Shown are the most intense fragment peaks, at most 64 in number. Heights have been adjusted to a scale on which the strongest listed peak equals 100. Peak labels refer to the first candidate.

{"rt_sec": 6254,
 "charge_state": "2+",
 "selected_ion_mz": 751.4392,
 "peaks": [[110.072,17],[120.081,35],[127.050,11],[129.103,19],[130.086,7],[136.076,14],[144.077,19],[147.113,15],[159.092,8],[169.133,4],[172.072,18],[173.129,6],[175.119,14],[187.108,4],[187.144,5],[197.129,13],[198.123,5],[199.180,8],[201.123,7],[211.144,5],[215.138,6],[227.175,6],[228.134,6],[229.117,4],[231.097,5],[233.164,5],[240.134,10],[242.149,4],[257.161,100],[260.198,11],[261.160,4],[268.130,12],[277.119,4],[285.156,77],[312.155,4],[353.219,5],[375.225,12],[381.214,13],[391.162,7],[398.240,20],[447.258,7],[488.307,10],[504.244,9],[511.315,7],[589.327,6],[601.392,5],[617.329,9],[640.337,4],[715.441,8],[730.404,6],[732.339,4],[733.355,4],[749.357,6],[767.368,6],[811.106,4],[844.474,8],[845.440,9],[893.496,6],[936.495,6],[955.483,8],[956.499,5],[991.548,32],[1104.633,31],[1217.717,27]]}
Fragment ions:
147.113: y1 +K
260.198: y2 +L
375.225: y3 +D
488.307: y4 +I
601.392: y5 +L
715.441: y6 +N
844.474: y7 +E
991.548: y8 +F
1104.633: y9 +I
1217.717: y10 +L
172.072: b1 +[Carbamidomethyl]-N
285.156: b2 +L
398.240: b3 +L
129.103: y1-H2O
130.086: y1-NH3
268.130: b2-NH3
381.214: b3-NH3
144.077: a1
257.161: a2
199.180: int(LL-CO)
201.123: int(ID-CO)
227.175: int(LL)
228.134: int(NL)
229.117: int(ID)
233.164: int(IF-CO)
261.160: int(IF)
277.119: int(FE)
391.162: int(FEN)
504.244: int(IFEN)
120.081: imm(F)
ID: [Carbamidomethyl]-NLLIFENLIDLK
Confidence in the match: 75%
Lower-ranked matches: something else (prob. 25%)

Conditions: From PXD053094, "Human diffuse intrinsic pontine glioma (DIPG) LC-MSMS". Biological source: Homo sapiens. The sample: material: anti-Flag immunoprecipitate from whole-cell lysate; extract: Flag affinity pull-down, SDS-PAGE gel bands. The protease here was trypsin. Spectra from Q Exactive HF, fragmentation method HCD.